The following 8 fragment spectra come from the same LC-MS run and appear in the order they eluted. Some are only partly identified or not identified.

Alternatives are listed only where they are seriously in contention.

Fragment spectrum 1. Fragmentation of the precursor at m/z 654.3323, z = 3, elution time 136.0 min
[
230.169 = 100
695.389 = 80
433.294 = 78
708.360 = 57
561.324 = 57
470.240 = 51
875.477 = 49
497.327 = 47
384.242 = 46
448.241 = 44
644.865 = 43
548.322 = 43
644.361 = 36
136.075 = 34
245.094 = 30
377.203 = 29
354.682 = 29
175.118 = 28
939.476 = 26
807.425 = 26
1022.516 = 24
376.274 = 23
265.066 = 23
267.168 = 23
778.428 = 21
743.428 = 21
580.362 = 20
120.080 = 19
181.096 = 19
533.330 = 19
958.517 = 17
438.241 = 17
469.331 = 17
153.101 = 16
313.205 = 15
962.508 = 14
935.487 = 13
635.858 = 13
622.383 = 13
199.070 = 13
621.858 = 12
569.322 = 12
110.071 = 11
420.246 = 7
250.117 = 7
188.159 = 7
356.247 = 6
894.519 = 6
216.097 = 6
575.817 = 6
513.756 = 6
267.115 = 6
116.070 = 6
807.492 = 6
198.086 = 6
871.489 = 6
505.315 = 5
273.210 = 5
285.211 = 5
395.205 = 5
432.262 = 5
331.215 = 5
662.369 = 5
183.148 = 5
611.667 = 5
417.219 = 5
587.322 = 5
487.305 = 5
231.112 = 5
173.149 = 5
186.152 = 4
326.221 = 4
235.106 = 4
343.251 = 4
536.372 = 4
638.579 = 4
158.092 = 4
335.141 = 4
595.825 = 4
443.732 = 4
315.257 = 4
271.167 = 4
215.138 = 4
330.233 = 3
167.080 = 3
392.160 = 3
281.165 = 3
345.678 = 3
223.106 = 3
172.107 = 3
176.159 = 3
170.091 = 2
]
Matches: {"[TMT6plex]-MAIM[Dioxidation]VQSPM[Oxidation]FDGK[TMT6plex]": 0.50, "[TMT6plex]-M[Dioxidation]AIMVQSPM[Oxidation]FDGK[TMT6plex]": 0.35}
The site of the modification is ambiguous.
Assignments (best match): 230.169 cleaved tag, 695.389 y4, 433.294 y2, 708.360 b4, 470.240 y6^2, 875.477 y6-CH4SO, 548.322 y3, 939.476 y6, 807.425 b5, 1022.516 b7, 376.274 y1, 778.428 y5-CH4SO, 120.080 immonium F, 438.241 y6-CH4SO^2, 962.508 y7-CH4SO, 935.487 b6, 513.756 y7^2, 392.160 internal PM[Oxidation]F

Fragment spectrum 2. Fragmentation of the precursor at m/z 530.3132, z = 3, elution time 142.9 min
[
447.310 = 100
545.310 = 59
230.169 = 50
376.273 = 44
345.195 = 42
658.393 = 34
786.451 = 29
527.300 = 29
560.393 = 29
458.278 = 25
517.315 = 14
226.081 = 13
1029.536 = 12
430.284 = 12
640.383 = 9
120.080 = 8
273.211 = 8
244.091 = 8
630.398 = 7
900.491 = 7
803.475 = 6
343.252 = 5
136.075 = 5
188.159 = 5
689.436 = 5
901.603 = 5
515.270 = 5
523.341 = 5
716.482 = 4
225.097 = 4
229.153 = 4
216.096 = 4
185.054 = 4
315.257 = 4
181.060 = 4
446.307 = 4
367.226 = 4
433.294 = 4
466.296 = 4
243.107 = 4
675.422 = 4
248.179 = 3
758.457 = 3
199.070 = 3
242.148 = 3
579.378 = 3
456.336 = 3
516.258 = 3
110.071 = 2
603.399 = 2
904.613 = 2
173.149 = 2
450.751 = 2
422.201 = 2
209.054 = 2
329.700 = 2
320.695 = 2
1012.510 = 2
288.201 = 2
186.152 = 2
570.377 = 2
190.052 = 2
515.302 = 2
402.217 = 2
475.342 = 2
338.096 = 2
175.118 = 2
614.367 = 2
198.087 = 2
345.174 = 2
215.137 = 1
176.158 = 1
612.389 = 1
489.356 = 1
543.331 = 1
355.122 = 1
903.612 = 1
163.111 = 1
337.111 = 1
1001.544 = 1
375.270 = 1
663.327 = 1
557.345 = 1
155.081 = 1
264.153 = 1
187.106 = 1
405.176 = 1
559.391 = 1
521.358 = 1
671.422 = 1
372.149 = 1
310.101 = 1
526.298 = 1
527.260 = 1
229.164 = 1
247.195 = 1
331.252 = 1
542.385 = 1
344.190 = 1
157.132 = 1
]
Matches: {"[TMT6plex]-N[Deamidated]LSLQNEIAK[TMT6plex]": 0.99}
Assignments: 447.310 y2, 545.310 b3, 230.169 cleaved tag, 376.273 y1, 345.195 b1, 658.393 b4, 786.451 b5, 527.300 b3-H2O, 560.393 y3, 458.278 b2, 517.315 a3, 226.081 internal NE-H2O, 1029.536 b7, 430.284 a2, 640.383 b4-H2O, 244.091 internal NE, 630.398 a4, 900.491 b6, 803.475 y5, 689.436 y4, 216.096 internal NE-CO, 243.107 internal QN, 758.457 a5, 242.148 internal LQ, 1012.510 b7-NH3, 1001.544 a7, 671.422 y4-H2O, 372.149 internal QNE, 542.385 y3-H2O

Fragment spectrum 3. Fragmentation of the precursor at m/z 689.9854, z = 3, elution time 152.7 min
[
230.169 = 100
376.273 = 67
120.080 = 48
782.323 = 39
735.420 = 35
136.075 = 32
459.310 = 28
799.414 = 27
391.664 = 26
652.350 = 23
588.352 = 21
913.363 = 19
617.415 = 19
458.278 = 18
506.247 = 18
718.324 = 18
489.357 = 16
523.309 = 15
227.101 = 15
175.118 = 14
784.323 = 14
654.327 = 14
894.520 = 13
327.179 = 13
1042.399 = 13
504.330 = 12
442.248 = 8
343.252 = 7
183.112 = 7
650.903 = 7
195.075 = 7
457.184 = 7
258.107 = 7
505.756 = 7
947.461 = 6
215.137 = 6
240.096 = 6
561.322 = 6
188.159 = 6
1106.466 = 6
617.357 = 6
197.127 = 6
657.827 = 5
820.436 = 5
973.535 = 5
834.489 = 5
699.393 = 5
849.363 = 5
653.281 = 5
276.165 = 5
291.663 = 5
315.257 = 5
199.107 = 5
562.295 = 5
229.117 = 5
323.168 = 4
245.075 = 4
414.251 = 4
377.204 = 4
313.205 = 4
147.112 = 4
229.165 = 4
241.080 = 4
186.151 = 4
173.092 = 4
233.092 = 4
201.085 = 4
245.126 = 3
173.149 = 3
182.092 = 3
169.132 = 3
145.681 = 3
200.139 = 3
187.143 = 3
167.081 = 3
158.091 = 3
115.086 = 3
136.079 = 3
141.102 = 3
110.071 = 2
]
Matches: {"[TMT6plex]-M[Dioxidation]EMEMEQVFEM[Oxidation]K[TMT6plex]": 0.60, "[TMT6plex]-MEM[Dioxidation]EMEQVFEM[Oxidation]K[TMT6plex]": 0.30}
The site of the modification is ambiguous.
Assignments (best match): 230.169 cleaved tag, 376.273 y1, 120.080 immonium F, 782.323 b4, 735.420 y4-CH4SO, 459.310 y2-CH4SO, 799.414 y4, 652.350 y3, 588.352 y3-CH4SO, 913.363 b5, 523.309 y2, 1042.399 b6, 834.489 y5-CH4SO, 653.281 b3

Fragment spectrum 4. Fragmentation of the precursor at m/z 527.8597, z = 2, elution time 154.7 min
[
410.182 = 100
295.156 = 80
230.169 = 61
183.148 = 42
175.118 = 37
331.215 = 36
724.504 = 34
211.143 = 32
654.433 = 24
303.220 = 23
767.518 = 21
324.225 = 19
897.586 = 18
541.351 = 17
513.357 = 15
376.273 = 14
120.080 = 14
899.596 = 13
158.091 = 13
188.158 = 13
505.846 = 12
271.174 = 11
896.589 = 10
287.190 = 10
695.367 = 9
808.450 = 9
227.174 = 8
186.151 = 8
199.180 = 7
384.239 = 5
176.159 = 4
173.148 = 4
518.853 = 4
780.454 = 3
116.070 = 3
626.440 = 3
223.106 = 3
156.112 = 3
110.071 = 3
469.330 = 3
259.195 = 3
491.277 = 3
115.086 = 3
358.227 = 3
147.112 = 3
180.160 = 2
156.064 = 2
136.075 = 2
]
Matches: {"[TMT6plex]-GLLRLPR isolated at M+1": 0.35, "[TMT6plex]-GLLRIPR isolated at M+1": 0.35, "[TMT6plex]-TPILLLR": 0.15}
Assignments (best match): 230.169 cleaved tag, 175.118 y1, 654.433 y5, 767.518 y6, 541.351 y4, 513.357 b3, 158.091 y1-NH3, 287.190 b1, 259.195 a1

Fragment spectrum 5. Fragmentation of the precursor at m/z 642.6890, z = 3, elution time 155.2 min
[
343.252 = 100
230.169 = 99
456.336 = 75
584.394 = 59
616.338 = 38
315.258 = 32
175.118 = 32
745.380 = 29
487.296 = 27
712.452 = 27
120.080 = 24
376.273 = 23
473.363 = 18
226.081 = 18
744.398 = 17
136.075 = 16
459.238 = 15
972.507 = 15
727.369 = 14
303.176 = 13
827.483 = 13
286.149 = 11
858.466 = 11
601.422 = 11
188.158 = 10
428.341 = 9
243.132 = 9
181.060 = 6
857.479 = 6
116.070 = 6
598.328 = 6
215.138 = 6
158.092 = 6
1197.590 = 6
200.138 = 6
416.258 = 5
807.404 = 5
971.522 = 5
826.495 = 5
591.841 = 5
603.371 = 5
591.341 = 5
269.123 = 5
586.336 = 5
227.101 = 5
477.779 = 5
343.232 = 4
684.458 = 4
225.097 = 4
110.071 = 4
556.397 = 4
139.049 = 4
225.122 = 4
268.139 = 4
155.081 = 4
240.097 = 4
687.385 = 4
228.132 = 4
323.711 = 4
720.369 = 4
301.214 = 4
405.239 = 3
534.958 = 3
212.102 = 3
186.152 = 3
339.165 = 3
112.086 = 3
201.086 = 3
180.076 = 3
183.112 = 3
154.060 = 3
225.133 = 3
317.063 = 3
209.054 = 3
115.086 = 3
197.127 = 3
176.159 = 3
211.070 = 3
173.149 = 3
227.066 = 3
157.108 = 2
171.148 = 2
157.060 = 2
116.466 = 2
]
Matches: {"[TMT6plex]-LLQQNQNLQ[Deamidated]EALQR": 0.80, "[TMT6plex]-LLQQNQN[Deamidated]LQEALQR": 0.15}
The site of the modification is ambiguous.
Assignments (best match): 343.252 b1, 230.169 cleaved tag, 456.336 b2, 584.394 b3, 616.338 y5, 315.258 a1, 175.118 y1, 745.380 y6, 487.296 y4, 712.452 b4, 972.507 y8, 727.369 y6-H2O, 303.176 y2, 286.149 y2-NH3, 858.466 y7, 428.341 a2, 243.132 internal LQ[Deamidated], 598.328 y5-H2O, 215.138 internal LQ[Deamidated]-CO, 158.092 y1-NH3, 1197.590 y10-NH3, 200.138 internal NL-CO, 416.258 y3, 826.495 b5, 684.458 a4, 556.397 a3, 228.132 internal NL, 112.086 immonium R-NH3, 201.086 internal EA, 157.108 y1-H2O

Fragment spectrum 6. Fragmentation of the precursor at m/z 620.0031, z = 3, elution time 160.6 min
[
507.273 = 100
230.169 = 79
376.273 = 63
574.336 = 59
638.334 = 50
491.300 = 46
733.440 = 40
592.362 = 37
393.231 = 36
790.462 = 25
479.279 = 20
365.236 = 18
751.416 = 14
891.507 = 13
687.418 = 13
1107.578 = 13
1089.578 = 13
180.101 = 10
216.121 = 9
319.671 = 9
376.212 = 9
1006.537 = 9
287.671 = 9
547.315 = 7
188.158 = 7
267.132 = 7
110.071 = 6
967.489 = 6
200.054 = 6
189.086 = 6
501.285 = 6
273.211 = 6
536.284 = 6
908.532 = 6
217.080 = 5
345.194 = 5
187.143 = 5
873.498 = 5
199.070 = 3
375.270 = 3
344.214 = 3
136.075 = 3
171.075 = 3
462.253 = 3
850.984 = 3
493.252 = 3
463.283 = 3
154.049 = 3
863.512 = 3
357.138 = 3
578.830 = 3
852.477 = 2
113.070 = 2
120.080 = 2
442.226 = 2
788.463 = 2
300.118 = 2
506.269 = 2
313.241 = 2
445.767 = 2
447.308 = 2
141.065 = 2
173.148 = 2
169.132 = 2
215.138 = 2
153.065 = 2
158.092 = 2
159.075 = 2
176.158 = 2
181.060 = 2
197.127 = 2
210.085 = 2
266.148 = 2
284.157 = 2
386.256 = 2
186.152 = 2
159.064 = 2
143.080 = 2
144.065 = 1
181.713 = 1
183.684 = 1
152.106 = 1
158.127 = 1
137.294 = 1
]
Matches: {"[TMT6plex]-YNILGTN[Deamidated]TIM[Oxidation]DK[TMT6plex]": 0.99}
Assignments: 507.273 b2, 230.169 cleaved tag, 376.273 y1, 574.336 y3-CH4SO, 638.334 y3, 491.300 y2, 733.440 b4, 592.362 a3, 393.231 b1, 790.462 b5, 479.279 a2, 365.236 a1, 751.416 y4, 891.507 b6, 687.418 y4-CH4SO, 1107.578 b8, 1089.578 b8-H2O, 319.671 y3^2, 376.212 y4^2, 1006.537 b7, 287.671 y3-CH4SO^2, 967.489 y6, 189.086 internal TN[Deamidated]-CO, 217.080 internal TN[Deamidated], 187.143 internal TI-CO, 873.498 b6-H2O, 199.070 internal TN[Deamidated]-H2O, 344.214 y4-CH4SO^2, 136.075 immonium Y, 863.512 a6, 788.463 y5-CH4SO, 141.065 internal GT-H2O, 215.138 internal TI, 159.075 internal GT, 197.127 internal TI-H2O

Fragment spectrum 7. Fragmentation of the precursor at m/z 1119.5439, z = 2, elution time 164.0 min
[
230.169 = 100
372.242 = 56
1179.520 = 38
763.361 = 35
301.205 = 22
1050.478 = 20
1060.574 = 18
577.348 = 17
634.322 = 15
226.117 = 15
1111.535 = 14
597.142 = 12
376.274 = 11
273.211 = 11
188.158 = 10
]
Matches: {"[TMT6plex]-AAC[Methylthio]LESAQ[Deamidated]EPAGAWSNK[TMT6plex]": 0.80}
Assignments: 230.169 cleaved tag, 372.242 b2, 1179.520 b9, 763.361 b5, 301.205 b1, 1050.478 b8, 577.348 y3, 634.322 b4, 226.117 internal PAG, 376.274 y1, 273.211 a1

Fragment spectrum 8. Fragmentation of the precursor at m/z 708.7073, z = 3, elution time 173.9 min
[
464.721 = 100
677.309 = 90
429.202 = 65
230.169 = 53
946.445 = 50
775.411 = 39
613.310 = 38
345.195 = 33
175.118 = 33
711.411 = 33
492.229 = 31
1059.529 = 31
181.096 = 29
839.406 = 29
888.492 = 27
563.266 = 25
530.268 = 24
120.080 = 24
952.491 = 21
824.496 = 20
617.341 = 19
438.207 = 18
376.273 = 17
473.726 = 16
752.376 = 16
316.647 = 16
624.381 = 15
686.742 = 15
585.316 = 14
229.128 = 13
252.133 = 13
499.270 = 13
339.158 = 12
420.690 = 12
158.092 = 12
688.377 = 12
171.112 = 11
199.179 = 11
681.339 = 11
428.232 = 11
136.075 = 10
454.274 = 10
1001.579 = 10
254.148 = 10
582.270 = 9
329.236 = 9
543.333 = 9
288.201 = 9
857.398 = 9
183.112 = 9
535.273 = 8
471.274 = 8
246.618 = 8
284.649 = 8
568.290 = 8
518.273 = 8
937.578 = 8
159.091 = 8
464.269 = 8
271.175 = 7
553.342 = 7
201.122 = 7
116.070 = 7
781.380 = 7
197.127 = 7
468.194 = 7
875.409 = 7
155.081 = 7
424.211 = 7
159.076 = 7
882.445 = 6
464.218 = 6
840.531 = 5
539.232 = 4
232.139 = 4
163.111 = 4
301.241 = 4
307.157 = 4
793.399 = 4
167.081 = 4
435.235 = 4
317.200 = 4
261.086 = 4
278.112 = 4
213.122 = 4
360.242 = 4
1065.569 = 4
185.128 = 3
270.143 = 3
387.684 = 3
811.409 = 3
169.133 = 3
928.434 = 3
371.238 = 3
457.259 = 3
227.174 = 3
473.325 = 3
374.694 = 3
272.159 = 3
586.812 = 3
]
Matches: {"[TMT6plex]-DM[Oxidation]ANPTALLLSAVMM[Dioxidation]LR": 0.45, "[TMT6plex]-DM[Oxidation]ANPTALLLSAVM[Dioxidation]MLR": 0.45}
The site of the modification is ambiguous.
Assignments (best match): 677.309 b4, 230.169 cleaved tag, 946.445 b7, 613.310 b4-CH4SO, 345.195 b1, 175.118 y1, 492.229 b2, 1059.529 b8, 839.406 y7, 563.266 b3, 952.491 y8, 752.376 y6, 252.133 internal PTA-H2O, 499.270 b3-CH4SO, 158.092 y1-NH3, 681.339 y5, 428.232 b2-CH4SO, 254.148 internal LSA-H2O, 582.270 y4, 288.201 y2, 857.398 b6-H2O, 535.273 a3, 271.175 y2-NH3, 875.409 b6, 882.445 b7-CH4SO, 317.200 a1, 1065.569 y9, 270.143 internal PTA, 811.409 b6-CH4SO, 928.434 b7-H2O, 272.159 internal LSA

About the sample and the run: Species listed for the study: Mus musculus and Rattus norvegicus. Proteins were digested with trypsin. Spectrometer: Q Exactive HF.